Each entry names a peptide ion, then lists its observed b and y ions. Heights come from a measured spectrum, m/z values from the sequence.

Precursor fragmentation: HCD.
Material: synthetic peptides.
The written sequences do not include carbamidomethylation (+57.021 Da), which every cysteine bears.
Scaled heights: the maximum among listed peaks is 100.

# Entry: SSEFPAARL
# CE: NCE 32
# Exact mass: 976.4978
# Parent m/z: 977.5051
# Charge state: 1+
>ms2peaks
288.203 [9] [y2] 304.114 [23] [b3] 430.277 [6] [y4] 451.182 [13] [b4] 527.330 [22] [y5]
619.272 [5] [b6] 674.398 [100] [y6] 690.309 [9] [b7] 846.410 [31] [b8] 890.473 [8] [y8]
//

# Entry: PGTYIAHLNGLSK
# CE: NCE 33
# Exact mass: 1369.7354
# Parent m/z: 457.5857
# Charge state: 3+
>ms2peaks
147.113 [100] [y1] 155.081 [70] [b2] 234.145 [75] [y2] 256.129 [26] [b3] 370.690 [30] [b7++]
384.722 [44] [y7++] 404.250 [22] [y4] 419.193 [31] [b4] 420.240 [33] [y8++] 476.782 [22] [y9++]
484.253 [10] [b9++] 512.764 [28] [b10++] 518.293 [55] [y5] 532.277 [26] [b5] 558.314 [40] [y10++]
603.314 [25] [b6] 608.838 [24] [y11++] 631.377 [80] [y6] 637.349 [91] [y12++] 740.373 [21] [b7]
768.436 [61] [y7] 839.473 [75] [y8] 952.557 [20] [y9] 1024.521 [10] [b10]
//

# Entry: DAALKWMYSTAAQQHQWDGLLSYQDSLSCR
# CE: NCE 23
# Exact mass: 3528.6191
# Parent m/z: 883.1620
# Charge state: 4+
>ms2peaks
175.119 [7] [y1] 258.108 [7] [b3] 335.150 [16] [y2] 371.193 [6] [b4] 422.182 [54] [y3]
433.195 [16] [y7++] 514.727 [27] [y8++] 535.266 [16] [y4] 558.243 [20] [y9++] 614.785 [21] [y10++]
622.298 [38] [y5] 655.316 [6] [b12++] 699.838 [6] [y12++] 711.327 [4] [b18+++] 719.345 [7] [b13++]
730.334 [24] [b19+++] 737.325 [89] [y6] 768.029 [13] [b20+++] 805.723 [9] [b21+++] 816.407 [11] [b7]
834.734 [13] [b22+++] 865.383 [100] [y7] 1008.973 [11] [b17++] 1028.447 [32] [y8] 1066.503 [13] [b9]
1094.997 [46] [b19++] 1115.479 [55] [y9] 1151.539 [72] [b20++] 1208.081 [29] [b21++] 1228.563 [9] [y10]
1251.597 [22] [b22++]
//

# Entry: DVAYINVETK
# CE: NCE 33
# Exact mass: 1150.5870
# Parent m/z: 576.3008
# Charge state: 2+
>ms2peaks
147.113 [14] [y1] 215.103 [100] [b2] 248.160 [22] [y2] 286.140 [41] [b3] 352.203 [3] [y6++]
377.203 [22] [y3] 449.203 [4] [b4] 476.271 [19] [y4] 590.314 [49] [y5] 703.398 [73] [y6]
866.462 [48] [y7] 937.499 [86] [y8]
//